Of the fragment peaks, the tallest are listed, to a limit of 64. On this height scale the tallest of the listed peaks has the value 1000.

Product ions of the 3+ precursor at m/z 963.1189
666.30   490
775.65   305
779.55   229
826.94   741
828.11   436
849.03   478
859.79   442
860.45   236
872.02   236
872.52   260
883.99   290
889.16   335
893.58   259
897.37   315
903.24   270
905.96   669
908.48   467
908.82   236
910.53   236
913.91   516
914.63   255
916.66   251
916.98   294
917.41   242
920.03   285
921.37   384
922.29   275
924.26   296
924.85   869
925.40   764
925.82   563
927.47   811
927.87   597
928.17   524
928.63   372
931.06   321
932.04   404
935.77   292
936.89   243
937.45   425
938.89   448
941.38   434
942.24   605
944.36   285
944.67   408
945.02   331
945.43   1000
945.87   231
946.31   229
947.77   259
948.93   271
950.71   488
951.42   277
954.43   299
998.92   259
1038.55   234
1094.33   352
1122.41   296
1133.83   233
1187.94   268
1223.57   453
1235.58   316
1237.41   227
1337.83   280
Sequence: DGKKETFDEANPFANEGEEIASVAYR
Match confidence: strong
Modifications: none
Error: +1.4 ppm
Matched intensity: 26%
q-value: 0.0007
Observed mass: 2886.335 Da
Ion assignments: 666.30 y6 | 779.55 y7 | 826.94 y15^2 | 883.99 y16^2 | 897.37 b16^2 | 905.96 y24^3 | 908.48 y8 | 916.98 b17-18^2 | 921.37 b8 | 922.29 b8 iso1 | 924.85 y25^3 | 1094.33 y10 | 1223.57 y11 | 1235.58 b11 | 1337.83 y12

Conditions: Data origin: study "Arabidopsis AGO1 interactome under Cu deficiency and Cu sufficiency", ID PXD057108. The sample derives from Arabidopsis thaliana. The study searches for proteins interacting with ARGONAUTE 1 (AGO1) in Arabidopsis seedlings grown under copper deficiency or copper sufficiency. Twin-Strep-tagged AGO1 complexes from independent transgenic lines were affinity purified and identified by tandem MS, with a TST-GFP line as a control for nonspecific binding. Digestion: trypsin. Fragmentation was carried out by CID, with Orbitrap Fusion as the instrument. Low-resolution MS/MS; allow 0.5 m/z on fragment masses.